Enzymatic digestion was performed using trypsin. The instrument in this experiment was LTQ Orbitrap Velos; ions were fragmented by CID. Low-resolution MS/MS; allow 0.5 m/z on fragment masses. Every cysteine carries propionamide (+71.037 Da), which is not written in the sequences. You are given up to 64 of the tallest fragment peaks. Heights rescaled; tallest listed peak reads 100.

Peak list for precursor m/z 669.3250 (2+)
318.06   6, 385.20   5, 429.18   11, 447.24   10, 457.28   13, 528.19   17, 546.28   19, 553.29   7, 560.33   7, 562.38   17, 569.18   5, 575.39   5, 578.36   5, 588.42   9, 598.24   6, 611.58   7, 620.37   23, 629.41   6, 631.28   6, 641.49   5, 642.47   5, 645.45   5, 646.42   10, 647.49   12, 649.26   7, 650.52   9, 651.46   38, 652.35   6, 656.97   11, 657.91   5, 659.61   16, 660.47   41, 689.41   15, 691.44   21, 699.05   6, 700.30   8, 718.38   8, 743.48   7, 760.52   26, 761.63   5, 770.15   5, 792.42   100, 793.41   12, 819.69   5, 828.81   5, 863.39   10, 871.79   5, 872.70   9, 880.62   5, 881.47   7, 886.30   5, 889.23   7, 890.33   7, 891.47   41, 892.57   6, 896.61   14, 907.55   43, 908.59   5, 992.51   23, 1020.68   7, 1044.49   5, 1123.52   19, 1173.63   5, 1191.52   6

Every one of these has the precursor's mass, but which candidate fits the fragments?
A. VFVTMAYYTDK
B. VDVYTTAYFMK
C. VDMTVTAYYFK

Result: C, VDMTVTAYYFK. Looking at matched b and y ions, we get 9 for A, 7 for B and 15 for C.

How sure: very strong, 99%
Annotated peaks:
mz,ion
429.18,b4-H2O+
447.24,b4+
457.28,y3+
528.19,b5-H2O+
546.28,b5+
562.38,y9++
620.37,y4+
629.41,b6-H2O+
660.47,precursor-H2O++
691.44,y5+
700.30,b7-H2O+
718.38,b7+
792.42,y6+
793.41,y6+ iso1
863.39,b8-H2O+
881.47,b8+
891.47,y7+
892.57,y7+ iso1
992.51,y8+
1044.49,b9+
1123.52,y9+
1173.63,b10-H2O+
1191.52,b10+